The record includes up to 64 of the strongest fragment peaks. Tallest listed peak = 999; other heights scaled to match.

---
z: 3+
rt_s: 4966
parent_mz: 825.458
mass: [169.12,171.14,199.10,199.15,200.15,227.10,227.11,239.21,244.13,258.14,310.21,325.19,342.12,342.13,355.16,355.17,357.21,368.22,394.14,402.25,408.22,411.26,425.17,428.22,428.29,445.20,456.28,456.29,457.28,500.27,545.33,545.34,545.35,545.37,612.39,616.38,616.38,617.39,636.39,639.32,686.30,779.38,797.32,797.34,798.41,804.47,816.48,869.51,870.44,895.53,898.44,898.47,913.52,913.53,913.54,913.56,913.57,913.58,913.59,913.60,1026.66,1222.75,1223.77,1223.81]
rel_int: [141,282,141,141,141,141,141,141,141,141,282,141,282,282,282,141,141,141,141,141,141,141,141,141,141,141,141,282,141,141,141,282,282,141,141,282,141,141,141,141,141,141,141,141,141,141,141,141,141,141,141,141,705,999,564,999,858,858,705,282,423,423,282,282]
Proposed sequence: VVSGLPEDTPEQPVLPTVAGVTLR
Match probability: 90%
Formula: C110H184N28O36; Monoisotopic mass: 2473.3428 Da; Backbone bonds with an ion: 7 of 23; From protein: Uncharacterized protein (CHLRE_03g166050v5, A8IFC8); Position in protein: 366-389; Neutral mass: 2473.352 Da
Annotation: 545.34 is y5, 616.38 is y6, 816.48 is y8, 913.54 is y9, 457.28 is y9^2, 1222.75 is y12, 456.28 is b5, 898.44 is b9, 895.53 is y9-H2O, 325.19 is b4-H2O, 779.38 is b8-H2O

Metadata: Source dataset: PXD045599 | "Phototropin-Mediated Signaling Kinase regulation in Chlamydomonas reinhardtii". Material from Chlamydomonas reinhardtii was analysed. Phosphoproteomics of Chlamydomonas reinhardtii wild type and phototropin mutant cells to find kinases in the phototropin signaling pathway. Cells were dark acclimated and then exposed to blue light. Peptides were generated by digestion with trypsin. For these measurements the instrument was TripleTOF 5600.